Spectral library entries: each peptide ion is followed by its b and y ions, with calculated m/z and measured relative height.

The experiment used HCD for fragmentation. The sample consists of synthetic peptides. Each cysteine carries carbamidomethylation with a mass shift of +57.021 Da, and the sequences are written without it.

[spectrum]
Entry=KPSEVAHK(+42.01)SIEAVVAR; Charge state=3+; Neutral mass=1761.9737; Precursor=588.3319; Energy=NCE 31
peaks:
175.119 | 9% = y1; 226.155 | 8% = b2; 246.156 | 4% = y2; 345.224 | 7% = y3; 375.201 | 5% = b7++; 444.293 | 10% = y4
460.253 | 23% = b8++; 503.769 | 22% = b9++; 507.801 | 7% = y9++; 515.330 | 19% = y5; 541.298 | 2% = b5; 560.311 | 5% = b10++
576.330 | 19% = y10++; 611.849 | 7% = y11++; 612.335 | 12% = b6; 624.833 | 9% = b11++; 644.373 | 38% = y6; 660.351 | 10% = b12++
661.383 | 4% = y12++; 709.886 | 2% = b13++; 725.904 | 4% = y13++; 749.394 | 15% = b7; 757.457 | 23% = y7; 759.420 | 2% = b14++
769.420 | 27% = y14++; 817.947 | 100% = y15++; 844.489 | 59% = y8; 1014.594 | 23% = y9; 1151.653 | 8% = y10; 1222.690 | 4% = y11

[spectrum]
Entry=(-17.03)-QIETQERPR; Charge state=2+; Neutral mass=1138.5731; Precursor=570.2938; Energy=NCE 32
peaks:
175.119 | 25% = y1; 225.123 | 25% = b2; 272.172 | 80% = y2; 279.161 | 5% = y4++; 343.191 | 11% = y5++; 354.166 | 28% = b3
393.714 | 100% = y6++; 428.273 | 42% = y3; 455.214 | 22% = b4; 458.236 | 18% = y7++; 557.315 | 9% = y4; 583.272 | 8% = b5
685.374 | 5% = y5; 712.315 | 7% = b6; 786.422 | 6% = y6; 868.416 | 35% = b7; 965.469 | 7% = b8

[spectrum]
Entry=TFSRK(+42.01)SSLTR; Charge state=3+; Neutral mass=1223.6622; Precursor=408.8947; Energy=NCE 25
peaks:
175.119 | 2% = y1; 249.123 | 4% = b2; 276.167 | 2% = y2; 389.251 | 3% = y3; 445.264 | 2% = y7++; 476.283 | 4% = y4
488.780 | 100% = y8++; 562.315 | 31% = y9++; 563.315 | 3% = y5

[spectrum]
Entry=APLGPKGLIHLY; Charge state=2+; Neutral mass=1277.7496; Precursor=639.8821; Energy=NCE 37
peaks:
169.097 | 59% = b2; 182.081 | 25% = y1; 282.181 | 10% = b3; 295.165 | 23% = y2; 339.203 | 18% = b4; 422.258 | 3% = y7++
432.224 | 29% = y3; 436.255 | 2% = b5; 492.803 | 27% = b10++; 499.295 | 7% = y9++; 545.308 | 7% = y4; 549.345 | 9% = b11++
555.837 | 1% = y10++; 564.350 | 7% = b6; 604.364 | 7% = y11++; 621.372 | 9% = b7; 658.392 | 7% = y5; 715.414 | 7% = y6
734.456 | 48% = b8; 843.509 | 4% = y7; 847.540 | 100% = b9; 940.561 | 7% = y8; 984.599 | 17% = b10; 997.583 | 12% = y9
1110.667 | 6% = y10

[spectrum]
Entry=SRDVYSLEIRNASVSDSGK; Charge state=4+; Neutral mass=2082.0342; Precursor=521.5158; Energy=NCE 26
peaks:
147.113 | 2% = y1; 204.134 | 3% = y2; 247.116 | 3% = y5++; 291.166 | 12% = y3; 296.650 | 3% = y6++; 311.153 | 1% = b5++
354.669 | 7% = b6++; 359.167 | 5% = b3; 406.193 | 6% = y4; 411.211 | 3% = b7++; 458.236 | 29% = b4; 459.244 | 9% = y13+++
468.913 | 4% = b12+++; 475.733 | 2% = b8++; 488.255 | 2% = y14+++; 493.225 | 41% = y5; 497.923 | 2% = b13+++; 510.757 | 6% = y10++
567.299 | 45% = y11++; 592.294 | 18% = y6; 621.299 | 19% = b5; 631.820 | 100% = y12++; 667.347 | 13% = b11++; 679.326 | 6% = y7
688.362 | 38% = y13++; 702.865 | 13% = b12++; 708.331 | 28% = b6; 731.878 | 48% = y14++; 746.381 | 30% = b13++; 795.915 | 8% = b14++
813.410 | 1% = y15++; 821.415 | 8% = b7; 950.458 | 2% = b8

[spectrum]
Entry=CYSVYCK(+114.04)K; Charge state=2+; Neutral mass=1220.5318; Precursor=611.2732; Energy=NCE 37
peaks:
147.113 | 32% = y1; 324.101 | 64% = b2; 389.251 | 76% = y2; 406.210 | 22% = y5++; 411.133 | 43% = b3; 549.281 | 66% = y3
712.345 | 100% = y4; 811.413 | 24% = y5; 898.445 | 80% = y6

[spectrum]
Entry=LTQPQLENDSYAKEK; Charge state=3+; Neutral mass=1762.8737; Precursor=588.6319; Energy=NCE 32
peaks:
147.113 | 5% = y1; 215.139 | 12% = b2; 276.155 | 8% = y2; 343.198 | 2% = b3; 363.195 | 4% = y6++; 404.250 | 8% = y3
475.287 | 13% = y4; 477.730 | 3% = y8++; 542.251 | 5% = y9++; 568.309 | 3% = b5; 598.793 | 6% = y10++; 638.351 | 8% = y5
662.823 | 8% = y11++; 681.393 | 2% = b6; 711.349 | 100% = y12++; 725.383 | 15% = y6; 775.378 | 2% = y13++; 825.902 | 3% = y14++
840.410 | 9% = y7; 954.453 | 16% = y8; 1083.495 | 18% = y9; 1196.579 | 25% = y10; 1324.638 | 3% = y11; 1421.691 | 6% = y12